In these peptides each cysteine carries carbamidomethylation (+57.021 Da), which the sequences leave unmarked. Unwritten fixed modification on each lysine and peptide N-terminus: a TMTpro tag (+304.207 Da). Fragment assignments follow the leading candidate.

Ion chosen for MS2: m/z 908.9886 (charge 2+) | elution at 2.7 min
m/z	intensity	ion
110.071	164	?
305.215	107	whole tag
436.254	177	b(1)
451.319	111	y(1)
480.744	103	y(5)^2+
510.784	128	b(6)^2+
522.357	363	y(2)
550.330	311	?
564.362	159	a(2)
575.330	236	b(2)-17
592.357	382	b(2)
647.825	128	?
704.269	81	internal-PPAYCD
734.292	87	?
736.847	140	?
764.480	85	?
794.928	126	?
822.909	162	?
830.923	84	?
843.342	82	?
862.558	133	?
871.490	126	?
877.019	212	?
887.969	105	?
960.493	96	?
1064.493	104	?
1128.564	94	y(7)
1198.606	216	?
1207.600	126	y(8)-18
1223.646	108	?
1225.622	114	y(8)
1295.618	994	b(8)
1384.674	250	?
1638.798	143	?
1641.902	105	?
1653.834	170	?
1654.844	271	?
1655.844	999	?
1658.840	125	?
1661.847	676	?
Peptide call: MRPPAYCDAK (0.99)
Monoisotopic mass: 1815.9621 Da | Precursor error: +0.3 ppm | Matched intensity: 38% | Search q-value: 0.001 | Protein: Annexin A6 (ANXA6, P08133) | Measured neutral mass: 1815.963 Da | Termini: one end was not made by the enzyme | Order not fixed by the main ion series: P4-A5, C7-D8

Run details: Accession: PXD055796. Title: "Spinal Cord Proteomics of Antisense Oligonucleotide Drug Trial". The sample under study is from Homo sapiens. The sample: run type: fraction series; material: spinal cord tissue; extract: high-pH reversed-phase peptide fraction; fraction: 05. Enzyme: trypsin. Fragmentation: HCD; instrument: Orbitrap Astral.